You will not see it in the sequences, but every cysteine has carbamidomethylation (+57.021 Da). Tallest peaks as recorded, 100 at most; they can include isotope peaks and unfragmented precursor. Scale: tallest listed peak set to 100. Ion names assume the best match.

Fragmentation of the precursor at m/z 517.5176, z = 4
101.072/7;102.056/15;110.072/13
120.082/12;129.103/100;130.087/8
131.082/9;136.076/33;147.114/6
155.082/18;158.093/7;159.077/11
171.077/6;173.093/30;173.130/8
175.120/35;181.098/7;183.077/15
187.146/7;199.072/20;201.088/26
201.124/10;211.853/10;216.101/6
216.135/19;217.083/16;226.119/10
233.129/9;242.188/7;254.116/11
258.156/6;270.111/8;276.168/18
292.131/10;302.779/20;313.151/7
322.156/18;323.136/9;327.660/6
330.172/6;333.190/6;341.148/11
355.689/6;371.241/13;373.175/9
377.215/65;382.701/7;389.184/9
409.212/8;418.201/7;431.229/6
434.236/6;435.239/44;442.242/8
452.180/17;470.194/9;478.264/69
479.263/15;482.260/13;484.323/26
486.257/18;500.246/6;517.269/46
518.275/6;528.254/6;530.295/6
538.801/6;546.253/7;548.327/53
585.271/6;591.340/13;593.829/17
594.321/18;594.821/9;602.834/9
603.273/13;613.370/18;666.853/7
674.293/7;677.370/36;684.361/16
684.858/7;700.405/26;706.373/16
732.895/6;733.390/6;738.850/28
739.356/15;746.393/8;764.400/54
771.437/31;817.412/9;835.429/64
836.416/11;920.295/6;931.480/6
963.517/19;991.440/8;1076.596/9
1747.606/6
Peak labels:
175.12,y1
276.17,y2
377.22,y3
478.26,y4
591.34,y5
706.37,y6
835.43,y7
963.52,y8
482.26,y8++
1076.60,y9
538.80,y9++
602.83,y10++
684.36,y11++
732.90,y12++
216.14,b2
431.23,b4
546.25,b5
603.27,b6
991.44,b9
738.85,b13++
158.09,y1-NH3
258.16,y2-H2O
817.41,y7-H2O
409.21,y7-H2O++
530.30,y9-NH3++
593.83,y10-H2O++
594.32,y10-NH3++
585.27,b6-H2O
270.11,int. DGP
373.18,int. KED
389.18,int. PYQ
486.26,int. IKED
101.07,immonium Q
102.06,immonium E
136.08,immonium Y
479.26,y4 M+1
594.82,y10-NH3++ M+1
684.86,y11++ M+1
733.39,y12++ M+1
739.36,b13++ M+1
Proposed peptides:
  SKSQDGPYQIKEDITTTR | 99%
Mods: none; Monoisotopic mass: 2066.0280 Da; Precursor error: +6.4 ppm; Share of listed intensity explained: 42%; Bond coverage: 15 of 17; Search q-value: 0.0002; Stretches of unproven order: S1-K2, S3-Q4
Probably mixed in: EAASELLM[Oxidation]R [z=2] - b2 201.09, y2 322.16, y3 435.24, y4 548.33, y5 677.37, y6 764.40

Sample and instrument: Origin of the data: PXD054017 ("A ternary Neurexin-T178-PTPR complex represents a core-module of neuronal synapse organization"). Organisms in this study: Mus musculus and Rattus norvegicus. Protease: trypsin. The peptide ions were fragmented by HCD.